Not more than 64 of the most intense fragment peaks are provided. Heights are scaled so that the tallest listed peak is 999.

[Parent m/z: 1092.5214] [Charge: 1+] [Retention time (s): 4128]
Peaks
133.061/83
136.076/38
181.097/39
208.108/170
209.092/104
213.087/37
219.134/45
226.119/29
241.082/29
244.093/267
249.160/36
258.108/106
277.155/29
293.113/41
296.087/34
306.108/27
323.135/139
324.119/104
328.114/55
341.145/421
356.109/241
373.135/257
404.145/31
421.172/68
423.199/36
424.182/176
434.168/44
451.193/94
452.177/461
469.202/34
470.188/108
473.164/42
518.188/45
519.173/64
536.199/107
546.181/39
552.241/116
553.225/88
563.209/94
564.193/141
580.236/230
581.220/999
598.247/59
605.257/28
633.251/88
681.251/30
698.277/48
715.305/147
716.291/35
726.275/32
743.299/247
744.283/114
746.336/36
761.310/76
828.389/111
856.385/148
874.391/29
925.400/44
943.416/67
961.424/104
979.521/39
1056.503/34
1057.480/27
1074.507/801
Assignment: QPDQEYLSL - secure
Mods: none | Elemental formula: C48H73N11O18 | Cleavages seen: 7 of 8 | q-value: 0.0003 | From protein: Transcription factor Spi-C (SPIC, Q8N5J4) | Location: 218-226 | Species: Homo sapiens
Assigned peaks: 136.076 imm(Y), 213.087 int. PD, 219.134 y2, 226.119 b2, 244.093 int. DQ, 249.160 int. YL-CO, 258.108 int. QE, 277.155 int. YL, 293.113 int. EY, 341.145 b3, 373.135 int. DQE, 421.172 int. QEY, 451.193 b4-H2O, 452.177 b4-NH3, 469.202 b4, 470.188 int. PDQE, 536.199 int. DQEY, 580.236 b5-H2O, 581.220 b5-NH3, 598.247 b5, 633.251 int. PDQEY, 743.299 b6-H2O, 744.283 b6-NH3, 746.336 int. PDQEYL, 761.310 b6, 856.385 b7-H2O, 874.391 b7, 943.416 b8-H2O, 961.424 b8, 1074.507 prec-H2O

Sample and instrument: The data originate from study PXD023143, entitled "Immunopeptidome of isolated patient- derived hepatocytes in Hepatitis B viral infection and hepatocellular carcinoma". The sample was prepared from Homo sapiens. Conditions of this sample: extract: HLA-I bound peptides (immunoprecipitation). Protease: none. Instrument: Orbitrap Fusion Lumos (fragmentation by HCD).